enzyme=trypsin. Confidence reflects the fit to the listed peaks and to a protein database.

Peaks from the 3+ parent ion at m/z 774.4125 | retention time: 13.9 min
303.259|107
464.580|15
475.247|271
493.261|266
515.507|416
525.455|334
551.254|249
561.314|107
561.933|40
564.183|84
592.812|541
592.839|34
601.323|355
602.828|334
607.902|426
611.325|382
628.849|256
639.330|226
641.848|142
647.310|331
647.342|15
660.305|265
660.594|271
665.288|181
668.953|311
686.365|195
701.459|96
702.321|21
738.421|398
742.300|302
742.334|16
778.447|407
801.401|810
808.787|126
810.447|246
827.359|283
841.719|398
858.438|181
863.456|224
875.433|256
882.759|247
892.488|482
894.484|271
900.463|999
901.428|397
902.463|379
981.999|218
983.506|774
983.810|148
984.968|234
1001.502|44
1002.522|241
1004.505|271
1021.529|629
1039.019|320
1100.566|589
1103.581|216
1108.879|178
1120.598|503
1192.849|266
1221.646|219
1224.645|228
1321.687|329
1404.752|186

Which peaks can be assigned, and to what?
  778.447 y7
  892.488 y8
  1021.529 y9
  1120.598 y10
  1221.646 y11
  611.325 y11^2
  810.447 y15^2
  702.321 b6
  801.401 b7
  900.463 b8
  1001.502 b9
  1100.566 b10
  601.323 b11^2
  981.999 b18^2
  1004.505 y9-NH3
  1103.581 y10-NH3
  1404.752 y13-NH3
  983.506 b9-H2O
  592.812 b11-NH3^2
  641.848 b12-H2O^2

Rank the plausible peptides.
M[+15.9949]RPSVDVVTVTVENSQGFLVK - 99%

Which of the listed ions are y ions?
y7, y8, y9, y10, y11 and y15.

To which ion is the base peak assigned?
m/z 900.463 = b8; the first 8 residues (MRPSVDVV), charge 1+.

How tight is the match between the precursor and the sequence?
Theory gives m/z 774.4105; the error is then +2.6 ppm.